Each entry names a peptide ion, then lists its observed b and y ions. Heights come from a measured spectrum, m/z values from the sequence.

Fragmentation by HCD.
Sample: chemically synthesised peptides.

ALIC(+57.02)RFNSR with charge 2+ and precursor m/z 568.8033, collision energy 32
962.49(26) [b8+]
952.48(6) [y7+]
875.46(28) [b7+]
839.39(8) [y6+]
761.41(9) [b6+]
679.36(2) [y5+]
614.34(21) [b5+]
533.28(11) [y8++]
481.75(4) [b8++]
476.74(23) [y7++]
438.23(2) [b7++]
420.20(11) [y6++]
376.19(21) [y3+]
340.19(11) [y5++]
298.21(21) [b3+]
262.15(19) [y2+]
185.13(100) [b2+]
175.12(74) [y1+]

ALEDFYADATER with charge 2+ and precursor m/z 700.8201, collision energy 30
1216.51(51) [y10+]
1087.47(62) [y9+]
972.44(44) [y8+]
825.37(100) [y7+]
662.31(89) [y6+]
591.27(39) [y5+]
576.27(7) [b5+]
476.25(35) [y4+]
429.20(18) [b4+]
413.19(3) [y7++]
405.21(8) [y3+]
314.17(12) [b3+]
304.16(4) [y2+]
185.13(64) [b2+]
175.12(10) [y1+]

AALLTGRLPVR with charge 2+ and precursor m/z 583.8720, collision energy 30
992.63(70) [b10+]
911.58(4) [y8+]
798.49(9) [y7+]
796.50(11) [b8+]
683.42(18) [b7+]
548.35(9) [y10++]
512.83(15) [y9++]
484.32(16) [y4+]
470.30(4) [b5+]
456.29(10) [y8++]
371.24(16) [y3+]
369.25(6) [b4+]
256.17(65) [b3+]
175.12(100) [y1+]
143.08(11) [b2+]

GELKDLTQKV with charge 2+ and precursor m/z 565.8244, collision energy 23
1013.56(9) [b9+]
944.58(11) [y8+]
885.47(91) [b8+]
831.49(25) [y7+]
757.41(22) [b7+]
703.40(38) [y6+]
656.36(23) [b6+]
588.37(17) [y5+]
543.28(20) [b5+]
507.28(21) [b9++]
475.29(13) [y4+]
472.79(100) [y8++]
428.25(6) [b4+]
416.25(10) [y7++]
374.24(8) [y3+]
300.16(11) [b3+]
246.18(42) [y2+]
187.07(15) [b2+]
118.09(7) [y1+]

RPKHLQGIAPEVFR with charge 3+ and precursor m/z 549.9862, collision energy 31
1129.64(1) [y10+]
1016.55(7) [y9+]
1001.60(4) [b9+]
930.56(2) [b8+]
888.49(25) [y8+]
831.47(5) [y7+]
817.48(2) [b7+]
760.46(1) [b6+]
746.43(1) [y13++]
718.39(29) [y6+]
663.89(2) [b12++]
647.35(48) [y5+]
633.85(2) [y11++]
632.40(5) [b5+]
614.35(3) [b11++]
550.30(100) [y4+]
519.32(11) [b4+]
508.78(1) [y9++]
501.30(18) [b9++]
465.79(18) [b8++]
421.26(5) [y3+]
409.24(11) [b7++]
382.26(3) [b3+]
380.73(9) [b6++]
359.70(3) [y6++]
324.18(19) [y5++]
322.19(2) [y2+]
316.70(7) [b5++]
260.16(2) [b4++]
254.16(4) [b2+]
175.12(5) [y1+]